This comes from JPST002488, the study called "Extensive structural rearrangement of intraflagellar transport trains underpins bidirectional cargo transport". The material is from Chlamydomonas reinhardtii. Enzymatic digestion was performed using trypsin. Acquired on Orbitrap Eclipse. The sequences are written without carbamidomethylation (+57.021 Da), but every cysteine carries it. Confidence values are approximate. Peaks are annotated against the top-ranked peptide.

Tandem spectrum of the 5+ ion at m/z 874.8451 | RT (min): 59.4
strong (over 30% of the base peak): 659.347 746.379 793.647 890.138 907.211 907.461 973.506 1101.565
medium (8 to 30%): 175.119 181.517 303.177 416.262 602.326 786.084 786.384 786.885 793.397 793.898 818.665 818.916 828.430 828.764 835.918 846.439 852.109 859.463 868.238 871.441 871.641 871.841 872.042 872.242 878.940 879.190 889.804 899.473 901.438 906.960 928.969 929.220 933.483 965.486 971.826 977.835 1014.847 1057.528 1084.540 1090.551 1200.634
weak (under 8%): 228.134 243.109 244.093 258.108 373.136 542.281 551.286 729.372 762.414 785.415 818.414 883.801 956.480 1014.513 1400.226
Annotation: 175.119 y1; 303.177 y2; 416.262 y3; 602.326 y5; 659.347 y6; 746.379 y7; 859.463 y8; 973.506 y9; 1101.565 y10; 551.286 y10^2; 1200.634 y11; 729.372 y13^2; 786.885 y14^2; 1400.226 y25^2; 762.414 b6; 899.473 b7; 786.384 b13^2; 835.918 b14^2; 901.438 b15^2; 965.486 b16^2; 785.415 b20^3; 828.430 b21^3; 852.109 b22^3; 889.804 b23^3; 933.483 b24^3; 971.826 b25^3; 1014.513 b26^3; 1057.528 b27^3; 1090.551 b28^3; 956.480 y9-NH3; 1084.540 y10-NH3; 542.281 y10-H2O^2; 871.441 parent-NH3^5; 228.134 internal VQ; 243.109 internal QN; 244.093 internal DQ; 258.108 internal QE; 373.136 internal DQE; 828.764 b21^3+i; 871.641 parent-NH3^5+i; 871.841 parent-NH3^5+2i; 872.042 parent-NH3^5+3i; 890.138 b23^3+i; 1014.847 b26^3+i
Best hit: IRESYIHPQFNADVMKPLTIEALMDQEVQNLSGGELQR
Confidence: firm, 99%
Other possibilities: none in contention
Formula: C190H305N53O61S2; Monoisotopic mass: 4369.1835 Da; Mass error: +1.3 ppm; Share of listed intensity explained: 69%; Source protein: Uncharacterized protein (CHLRE_09g409350v5, A0A2K3DFI2); Neutral mass: 4369.189 Da; Stretches of unproven order: I1-I6, P8-D13, P17-I20, G34-E35